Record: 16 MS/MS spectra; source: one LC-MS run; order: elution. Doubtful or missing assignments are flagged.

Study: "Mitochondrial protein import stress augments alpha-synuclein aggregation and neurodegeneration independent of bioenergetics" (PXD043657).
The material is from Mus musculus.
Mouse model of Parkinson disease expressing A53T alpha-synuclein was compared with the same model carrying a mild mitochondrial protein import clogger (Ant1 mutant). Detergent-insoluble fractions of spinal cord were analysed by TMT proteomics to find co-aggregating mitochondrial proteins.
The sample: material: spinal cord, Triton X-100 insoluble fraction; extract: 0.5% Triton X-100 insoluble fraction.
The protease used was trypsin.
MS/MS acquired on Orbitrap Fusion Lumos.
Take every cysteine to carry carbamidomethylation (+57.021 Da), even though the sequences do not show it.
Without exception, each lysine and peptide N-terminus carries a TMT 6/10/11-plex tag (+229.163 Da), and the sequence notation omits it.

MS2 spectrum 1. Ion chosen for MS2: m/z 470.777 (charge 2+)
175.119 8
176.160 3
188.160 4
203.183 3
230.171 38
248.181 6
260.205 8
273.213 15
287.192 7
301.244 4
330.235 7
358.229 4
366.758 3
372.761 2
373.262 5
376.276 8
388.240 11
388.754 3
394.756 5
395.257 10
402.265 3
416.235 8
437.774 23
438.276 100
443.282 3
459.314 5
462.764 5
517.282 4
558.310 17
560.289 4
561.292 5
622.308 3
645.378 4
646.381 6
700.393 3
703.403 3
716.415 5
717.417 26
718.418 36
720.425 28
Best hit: no reliable match

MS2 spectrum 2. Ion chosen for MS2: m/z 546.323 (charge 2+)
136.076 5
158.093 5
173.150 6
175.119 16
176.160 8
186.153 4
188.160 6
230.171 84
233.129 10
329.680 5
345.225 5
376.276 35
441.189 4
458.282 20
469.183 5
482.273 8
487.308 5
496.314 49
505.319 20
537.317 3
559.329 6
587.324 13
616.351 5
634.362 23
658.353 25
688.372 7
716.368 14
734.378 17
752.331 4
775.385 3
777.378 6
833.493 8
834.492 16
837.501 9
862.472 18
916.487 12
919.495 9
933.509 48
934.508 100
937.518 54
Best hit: no confident match

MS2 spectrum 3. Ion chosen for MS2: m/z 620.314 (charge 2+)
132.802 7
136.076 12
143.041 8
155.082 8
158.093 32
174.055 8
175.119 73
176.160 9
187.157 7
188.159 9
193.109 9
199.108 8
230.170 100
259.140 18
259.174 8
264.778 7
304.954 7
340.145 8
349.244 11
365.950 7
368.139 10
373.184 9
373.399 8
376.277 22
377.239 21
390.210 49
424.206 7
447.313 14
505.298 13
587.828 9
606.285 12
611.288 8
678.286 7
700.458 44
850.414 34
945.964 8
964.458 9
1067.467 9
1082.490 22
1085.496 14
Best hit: FQETDNTR, highly likely, 85% / none of these, less likely, 15%
Labelled peaks: 175.119 y1, 390.210 y3, 606.285 y5, 377.239 b1, 505.298 b2, 850.414 b5, 964.458 b6, 158.093 y1-NH3, 259.140 y2-NH3, 373.184 y3-NH3, 349.244 a1, 230.170 cleaved tag

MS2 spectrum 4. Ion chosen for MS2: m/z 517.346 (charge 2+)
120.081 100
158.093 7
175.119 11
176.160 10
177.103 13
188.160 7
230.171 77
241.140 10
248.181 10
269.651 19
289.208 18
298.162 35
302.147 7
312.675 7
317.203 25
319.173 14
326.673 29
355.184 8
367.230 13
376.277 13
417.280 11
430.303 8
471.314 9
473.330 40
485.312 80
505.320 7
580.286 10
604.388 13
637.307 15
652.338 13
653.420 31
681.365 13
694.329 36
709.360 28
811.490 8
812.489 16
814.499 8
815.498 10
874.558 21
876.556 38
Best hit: no peptide assigned

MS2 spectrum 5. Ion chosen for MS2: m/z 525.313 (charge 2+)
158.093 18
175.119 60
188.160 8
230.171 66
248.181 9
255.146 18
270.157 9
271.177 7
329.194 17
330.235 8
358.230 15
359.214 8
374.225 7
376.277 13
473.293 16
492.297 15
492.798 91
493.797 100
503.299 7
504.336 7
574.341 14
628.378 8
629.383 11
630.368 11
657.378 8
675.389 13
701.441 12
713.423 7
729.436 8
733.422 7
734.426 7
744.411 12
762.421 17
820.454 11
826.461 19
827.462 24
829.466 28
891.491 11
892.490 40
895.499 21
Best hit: SGLSTVTR, highly likely, 85% / SALSSSLR, less likely, 10%
More than one sequence is compatible with the scan.
Labelled peaks, taking the likeliest candidate: 175.119 y1, 733.422 y7, 374.225 b2, 574.341 b4, 675.389 b5, 158.093 y1-NH3, 657.378 b5-H2O, 230.171 cleaved tag

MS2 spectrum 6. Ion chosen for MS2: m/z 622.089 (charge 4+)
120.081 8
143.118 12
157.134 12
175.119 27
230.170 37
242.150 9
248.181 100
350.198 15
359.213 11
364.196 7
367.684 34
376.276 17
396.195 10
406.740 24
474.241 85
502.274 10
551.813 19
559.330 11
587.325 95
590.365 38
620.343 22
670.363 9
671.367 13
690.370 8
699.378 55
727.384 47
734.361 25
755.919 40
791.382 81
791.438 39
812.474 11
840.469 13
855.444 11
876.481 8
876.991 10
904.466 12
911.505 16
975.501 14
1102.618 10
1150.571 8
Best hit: none found

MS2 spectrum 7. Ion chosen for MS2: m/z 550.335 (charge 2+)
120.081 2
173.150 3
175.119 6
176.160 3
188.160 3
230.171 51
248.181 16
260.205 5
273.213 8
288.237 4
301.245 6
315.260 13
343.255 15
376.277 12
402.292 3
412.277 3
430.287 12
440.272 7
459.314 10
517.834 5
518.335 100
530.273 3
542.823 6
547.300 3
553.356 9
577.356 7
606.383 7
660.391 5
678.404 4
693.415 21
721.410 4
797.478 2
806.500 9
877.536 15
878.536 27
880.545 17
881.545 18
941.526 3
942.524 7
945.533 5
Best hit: no confident match

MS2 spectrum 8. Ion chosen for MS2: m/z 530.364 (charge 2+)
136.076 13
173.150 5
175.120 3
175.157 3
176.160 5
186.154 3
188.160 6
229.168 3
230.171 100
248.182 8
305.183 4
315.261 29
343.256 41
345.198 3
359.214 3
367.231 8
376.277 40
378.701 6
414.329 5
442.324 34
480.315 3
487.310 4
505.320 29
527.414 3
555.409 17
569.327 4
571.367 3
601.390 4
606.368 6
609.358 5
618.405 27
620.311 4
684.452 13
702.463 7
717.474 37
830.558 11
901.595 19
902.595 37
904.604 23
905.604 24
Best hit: no confident match

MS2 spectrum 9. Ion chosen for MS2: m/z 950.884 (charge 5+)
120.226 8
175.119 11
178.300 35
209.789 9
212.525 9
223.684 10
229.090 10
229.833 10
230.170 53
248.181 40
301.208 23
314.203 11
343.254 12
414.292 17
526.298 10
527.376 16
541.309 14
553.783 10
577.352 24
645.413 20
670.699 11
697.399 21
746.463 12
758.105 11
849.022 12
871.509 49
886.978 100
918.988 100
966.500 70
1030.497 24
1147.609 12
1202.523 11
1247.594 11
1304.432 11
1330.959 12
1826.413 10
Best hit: no reliable match

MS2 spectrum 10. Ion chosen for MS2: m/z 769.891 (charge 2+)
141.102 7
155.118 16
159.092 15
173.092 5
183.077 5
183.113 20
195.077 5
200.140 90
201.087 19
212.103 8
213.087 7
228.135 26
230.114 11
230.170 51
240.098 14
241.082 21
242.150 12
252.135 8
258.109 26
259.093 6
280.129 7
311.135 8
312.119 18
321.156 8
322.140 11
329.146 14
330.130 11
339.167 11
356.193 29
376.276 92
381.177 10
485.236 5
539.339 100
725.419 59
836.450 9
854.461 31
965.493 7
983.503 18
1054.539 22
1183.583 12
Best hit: unassigned

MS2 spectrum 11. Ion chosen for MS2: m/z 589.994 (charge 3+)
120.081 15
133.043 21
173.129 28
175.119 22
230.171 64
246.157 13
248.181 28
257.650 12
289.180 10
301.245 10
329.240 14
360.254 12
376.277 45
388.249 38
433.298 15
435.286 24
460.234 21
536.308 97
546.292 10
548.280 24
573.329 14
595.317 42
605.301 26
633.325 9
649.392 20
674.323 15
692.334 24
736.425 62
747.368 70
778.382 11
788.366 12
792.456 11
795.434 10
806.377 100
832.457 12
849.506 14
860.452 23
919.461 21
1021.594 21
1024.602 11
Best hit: no confident match

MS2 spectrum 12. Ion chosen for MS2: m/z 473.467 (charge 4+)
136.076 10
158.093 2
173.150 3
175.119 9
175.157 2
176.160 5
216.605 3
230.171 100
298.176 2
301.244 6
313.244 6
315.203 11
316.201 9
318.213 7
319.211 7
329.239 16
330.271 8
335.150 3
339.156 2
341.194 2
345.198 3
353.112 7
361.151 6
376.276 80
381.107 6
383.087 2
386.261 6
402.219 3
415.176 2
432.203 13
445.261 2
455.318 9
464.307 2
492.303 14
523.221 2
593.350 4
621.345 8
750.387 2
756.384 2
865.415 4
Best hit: not identified

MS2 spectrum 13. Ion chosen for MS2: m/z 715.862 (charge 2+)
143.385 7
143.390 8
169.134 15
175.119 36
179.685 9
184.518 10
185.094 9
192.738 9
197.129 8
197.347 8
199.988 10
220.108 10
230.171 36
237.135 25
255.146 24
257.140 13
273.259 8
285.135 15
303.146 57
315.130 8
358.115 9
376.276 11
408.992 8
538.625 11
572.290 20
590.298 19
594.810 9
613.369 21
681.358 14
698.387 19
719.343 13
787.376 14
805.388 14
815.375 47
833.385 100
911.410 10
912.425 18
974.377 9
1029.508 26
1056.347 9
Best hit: no peptide assigned

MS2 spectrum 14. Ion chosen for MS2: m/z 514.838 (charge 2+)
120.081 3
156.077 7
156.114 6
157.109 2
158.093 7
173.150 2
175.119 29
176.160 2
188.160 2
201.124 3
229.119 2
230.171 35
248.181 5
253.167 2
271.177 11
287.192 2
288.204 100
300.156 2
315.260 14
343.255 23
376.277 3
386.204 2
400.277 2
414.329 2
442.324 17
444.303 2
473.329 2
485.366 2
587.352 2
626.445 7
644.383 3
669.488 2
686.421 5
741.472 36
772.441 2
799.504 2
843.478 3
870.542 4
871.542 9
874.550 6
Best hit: IVALDLR, more likely than not, 75% / none of these, less likely, 25%
Labelled peaks: 175.119 y1, 288.204 y2, 587.352 y5, 686.421 y6, 343.255 b1, 442.324 b2, 626.445 b4, 741.472 b5, 157.109 y1-H2O, 158.093 y1-NH3, 271.177 y2-NH3, 386.204 y3-NH3, 315.260 a1, 414.329 a2, 485.366 a3, 201.124 LD-CO internal, 229.119 LD internal, 300.156 ALD internal, 230.171 cleaved tag

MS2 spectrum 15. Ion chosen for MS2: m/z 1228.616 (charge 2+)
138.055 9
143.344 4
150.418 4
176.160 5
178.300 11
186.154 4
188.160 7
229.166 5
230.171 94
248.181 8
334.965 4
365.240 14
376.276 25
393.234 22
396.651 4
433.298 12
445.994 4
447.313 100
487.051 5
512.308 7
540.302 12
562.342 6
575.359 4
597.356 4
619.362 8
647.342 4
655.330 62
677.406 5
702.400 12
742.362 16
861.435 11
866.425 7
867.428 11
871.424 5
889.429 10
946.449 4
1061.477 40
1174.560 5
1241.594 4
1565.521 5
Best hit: unassigned
Some peaks fit a peptide that may have been co-isolated: YFDSFGDLSSASAIM[Oxidation]GNAK (2+), giving 376.276 y1, 447.313 y2, 540.302 b2, 655.330 b3, 742.362 b4, 889.429 b5, 946.449 b6, 1061.477 b7, 1174.560 b8

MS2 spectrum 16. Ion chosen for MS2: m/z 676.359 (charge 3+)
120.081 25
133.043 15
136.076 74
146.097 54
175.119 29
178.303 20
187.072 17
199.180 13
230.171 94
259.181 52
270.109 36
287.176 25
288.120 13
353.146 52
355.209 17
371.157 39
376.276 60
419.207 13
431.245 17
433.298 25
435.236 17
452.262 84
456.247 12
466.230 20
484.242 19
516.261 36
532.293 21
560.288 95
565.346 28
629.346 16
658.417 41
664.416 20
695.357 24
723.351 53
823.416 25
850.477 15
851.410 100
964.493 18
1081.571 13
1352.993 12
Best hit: none found